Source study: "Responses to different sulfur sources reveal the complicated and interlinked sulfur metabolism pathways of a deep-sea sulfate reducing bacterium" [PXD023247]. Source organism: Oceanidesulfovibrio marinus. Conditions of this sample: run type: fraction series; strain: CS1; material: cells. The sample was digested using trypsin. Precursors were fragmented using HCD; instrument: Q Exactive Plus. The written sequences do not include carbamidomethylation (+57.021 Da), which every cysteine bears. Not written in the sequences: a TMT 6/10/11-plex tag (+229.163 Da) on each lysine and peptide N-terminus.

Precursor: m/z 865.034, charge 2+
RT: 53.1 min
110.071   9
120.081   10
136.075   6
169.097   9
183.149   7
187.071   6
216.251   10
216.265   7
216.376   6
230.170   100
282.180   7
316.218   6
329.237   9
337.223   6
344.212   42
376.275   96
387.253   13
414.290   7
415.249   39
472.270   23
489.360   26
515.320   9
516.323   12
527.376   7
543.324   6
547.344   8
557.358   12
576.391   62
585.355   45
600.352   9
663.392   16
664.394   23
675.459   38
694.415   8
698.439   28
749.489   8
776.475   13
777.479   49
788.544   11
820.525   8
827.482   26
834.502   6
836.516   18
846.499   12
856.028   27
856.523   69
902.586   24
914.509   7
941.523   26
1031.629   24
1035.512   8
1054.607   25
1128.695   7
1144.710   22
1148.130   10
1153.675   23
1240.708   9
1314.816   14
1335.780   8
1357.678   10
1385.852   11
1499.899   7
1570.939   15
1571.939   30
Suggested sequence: NAGLLENIVSLK
Certainty: high, 99%
Lower-ranked matches: none found
Modifications: only the fixed ones
Formula: C72[13C]8H139N17[15N]2O22
Intensity explained: 69%
Bond coverage: 11 of 11
Protein: ADP-L-glycero-D-manno-heptose-6-epimerase (rfaD, A0ABX6NHY5)
Location: 157-168
Organism: Oceanidesulfovibrio marinus
Order not shown by the fragments: none
Interpreted peaks: 230.17 is whole tag; 316.22 is a1+; 344.21 is b1+; 376.28 is y1+; 387.25 is a2+; 415.25 is b2+; 472.27 is b3+; 489.36 is y2+; 516.32 is y7++; 557.36 is a4+; 576.39 is y3+; 585.36 is b4+; 675.46 is y4+; 698.44 is b5+; 788.54 is y5+; 827.48 is b6+; 856.03 is p-H2O++; 856.52 is p-NH3++; 902.59 is y6+; 941.52 is b7+; 1031.63 is y7+; 1054.61 is b8+; 1144.71 is y8+; 1153.68 is b9+; 1240.71 is b10+; 1314.82 is y10+; 1335.78 is b11-H2O+; 1385.85 is y11+